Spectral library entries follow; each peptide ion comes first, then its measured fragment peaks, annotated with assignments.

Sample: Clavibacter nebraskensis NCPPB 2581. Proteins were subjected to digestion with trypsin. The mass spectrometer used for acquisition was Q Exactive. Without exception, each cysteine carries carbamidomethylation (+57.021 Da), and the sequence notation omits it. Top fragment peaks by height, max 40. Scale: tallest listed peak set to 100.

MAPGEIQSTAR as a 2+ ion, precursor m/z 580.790
155.081 3 int PG
175.090 3 a2+
178.053 4
210.025 14
242.112 2
284.124 8 int PGE
310.399 2
434.231 5 y4+
443.037 3
479.750 100 y9++
520.108 4
548.064 4
562.292 21 y5+
675.373 21 y6+
804.418 17 y7+
861.436 41 y8+
958.487 34 y9+
1178.300 13
Conf.: near certain, 99%